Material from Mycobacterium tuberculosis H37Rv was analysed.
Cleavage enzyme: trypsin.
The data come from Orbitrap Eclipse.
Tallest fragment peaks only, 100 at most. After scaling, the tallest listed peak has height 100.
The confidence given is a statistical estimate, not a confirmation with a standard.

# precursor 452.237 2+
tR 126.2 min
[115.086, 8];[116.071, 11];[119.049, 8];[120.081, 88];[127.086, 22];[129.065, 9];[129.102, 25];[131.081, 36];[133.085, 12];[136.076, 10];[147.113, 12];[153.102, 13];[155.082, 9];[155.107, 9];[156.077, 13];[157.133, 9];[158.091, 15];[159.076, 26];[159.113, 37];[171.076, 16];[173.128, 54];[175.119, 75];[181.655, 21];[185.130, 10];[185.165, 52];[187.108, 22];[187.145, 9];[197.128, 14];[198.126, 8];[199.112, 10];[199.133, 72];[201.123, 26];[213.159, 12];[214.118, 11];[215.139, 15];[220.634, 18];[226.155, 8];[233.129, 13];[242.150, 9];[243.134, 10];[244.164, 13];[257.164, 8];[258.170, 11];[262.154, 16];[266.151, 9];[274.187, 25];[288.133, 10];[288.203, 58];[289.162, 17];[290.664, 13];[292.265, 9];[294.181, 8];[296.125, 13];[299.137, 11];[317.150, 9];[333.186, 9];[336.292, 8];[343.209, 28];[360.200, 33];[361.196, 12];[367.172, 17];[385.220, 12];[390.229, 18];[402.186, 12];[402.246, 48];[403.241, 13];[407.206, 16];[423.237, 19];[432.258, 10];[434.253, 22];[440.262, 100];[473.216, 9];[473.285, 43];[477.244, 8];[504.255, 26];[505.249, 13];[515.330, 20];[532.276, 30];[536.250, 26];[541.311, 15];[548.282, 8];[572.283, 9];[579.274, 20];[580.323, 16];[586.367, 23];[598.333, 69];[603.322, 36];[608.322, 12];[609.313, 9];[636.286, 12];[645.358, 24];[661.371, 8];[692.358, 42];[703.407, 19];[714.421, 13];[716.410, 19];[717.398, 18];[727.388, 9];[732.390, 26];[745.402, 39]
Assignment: SAFGTPPAR
Certainty: 99%
Other possibilities: none close
Chemical formula: C40H62N12O12
Calculated mass: 902.4610 Da
Matched intensity: 29%
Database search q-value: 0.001
Protein match: Possible membrane protein (Rv1249c, O50464)
Residues the ladder does not order: S1-A2, P7-A8
Peak labels: 120.081 is Imm-F; 131.081 is a2; 158.091 is y1-NH3; 159.076 is b2; 175.119 is y1; 220.634 is y4(2+); 262.154 is y5-H2O(2+); 266.151 is int PPA; 288.133 is b3-H2O; 290.664 is y6-H2O(2+); 343.209 is y3; 423.237 is y4-NH3; 440.262 is y4; 541.311 is y5; 580.323 is y6-H2O; 598.333 is y6; 727.388 is y7-H2O; 745.402 is y7